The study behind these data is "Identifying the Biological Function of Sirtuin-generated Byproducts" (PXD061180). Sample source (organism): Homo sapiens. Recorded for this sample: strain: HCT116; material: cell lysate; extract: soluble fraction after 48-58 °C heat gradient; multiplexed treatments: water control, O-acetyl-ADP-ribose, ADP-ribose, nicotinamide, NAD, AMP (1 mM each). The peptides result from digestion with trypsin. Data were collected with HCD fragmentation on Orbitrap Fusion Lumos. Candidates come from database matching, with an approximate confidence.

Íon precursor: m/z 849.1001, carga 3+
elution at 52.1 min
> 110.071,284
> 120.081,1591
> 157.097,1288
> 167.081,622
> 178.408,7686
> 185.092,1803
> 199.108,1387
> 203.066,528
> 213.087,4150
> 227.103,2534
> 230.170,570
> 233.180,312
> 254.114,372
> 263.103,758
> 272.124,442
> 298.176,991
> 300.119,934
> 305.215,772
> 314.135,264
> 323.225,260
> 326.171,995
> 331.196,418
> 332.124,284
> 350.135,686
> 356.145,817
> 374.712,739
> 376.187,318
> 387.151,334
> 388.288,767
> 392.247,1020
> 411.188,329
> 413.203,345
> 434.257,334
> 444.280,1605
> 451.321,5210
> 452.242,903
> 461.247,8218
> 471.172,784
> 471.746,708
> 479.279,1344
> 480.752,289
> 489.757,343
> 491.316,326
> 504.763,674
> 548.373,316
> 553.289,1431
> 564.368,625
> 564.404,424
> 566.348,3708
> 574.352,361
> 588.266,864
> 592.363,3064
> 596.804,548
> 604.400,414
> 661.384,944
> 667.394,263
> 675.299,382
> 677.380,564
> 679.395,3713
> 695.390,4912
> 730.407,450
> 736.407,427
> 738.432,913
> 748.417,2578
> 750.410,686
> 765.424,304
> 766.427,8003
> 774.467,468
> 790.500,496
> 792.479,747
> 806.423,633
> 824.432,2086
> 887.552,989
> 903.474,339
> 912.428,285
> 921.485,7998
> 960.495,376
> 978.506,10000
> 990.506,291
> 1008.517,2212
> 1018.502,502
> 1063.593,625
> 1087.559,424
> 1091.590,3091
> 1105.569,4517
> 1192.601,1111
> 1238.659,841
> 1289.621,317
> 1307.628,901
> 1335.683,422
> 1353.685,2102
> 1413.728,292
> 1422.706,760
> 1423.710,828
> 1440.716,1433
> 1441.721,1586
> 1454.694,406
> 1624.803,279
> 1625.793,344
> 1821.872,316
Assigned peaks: y1 +K(+304.21) = 451.32; y2 +D = 566.35; y3 +E = 695.39; y4 +E = 824.43; y5 +P = 921.49; y5++ = 461.25; y6 +S = 1008.52; y6++ = 504.76; y7 +P = 1105.57; y7++ = 553.29; y8 +S = 1192.60; y8++ = 596.80; y9 +D = 1307.63; y10 +F = 1454.69; b1 +(+304.21)-S = 392.25; b2 +S = 479.28; b3 +L = 592.36; b4 +S = 679.40; b5 +S = 766.43; b7 +PD = 978.51; b8 +I = 1091.59; b9 +F = 1238.66; b10 +D = 1353.69; b11 +S = 1440.72; b13 +PS = 1624.80; y3-H2O = 677.38; y4-H2O = 806.42; y5-H2O = 903.47; y5-H2O++ = 452.24; y6-H2O = 990.51; y7-H2O = 1087.56; y9-H2O = 1289.62; b3-H2O = 574.35; b4-H2O = 661.38; b5-H2O = 748.42; b7-H2O = 960.50; b10-H2O = 1335.68; b11-H2O = 1422.71; a3 = 564.37; a5 = 738.43; a8 = 1063.59; internal SP-CO = 157.10; internal SP-H2O = 167.08; internal SP = 185.09; internal PE-CO = 199.11; internal DS = 203.07; internal PD = 213.09; internal PE = 227.10; internal SSP-H2O = 254.11; internal FD = 263.10; internal SSP = 272.12; internal SPD = 300.12; internal SPE = 314.14; internal PDI = 326.17; internal FDS-H2O = 332.12; internal FDS = 350.14; internal PEE = 356.15; internal DIF = 376.19; internal SSPD = 387.15; internal PSPE = 411.19; internal SPDI = 413.20; internal PEED = 471.17; internal PDIFD = 588.27; internal PDIFDS = 675.30; F immonium = 120.08; intact tag = 305.22; b11-H2O isotope = 1423.71; b11 isotope = 1441.72; b13 isotope = 1625.79
Possible identities: {"(+304.21)-SSLSSPDIFDSPSPEEDK(+304.21)": "confident"}
PTMs: a TMTpro tag on the N-terminus and a TMTpro tag on K18
Formula: C98[13C]14H175N21[15N]4O41
Calculated monoisotopic mass: 2544.2728 Da
Share of listed intensity explained: 83%
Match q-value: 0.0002
Precursor neutral mass: 2544.278 Da
Termini: one end was not made by the enzyme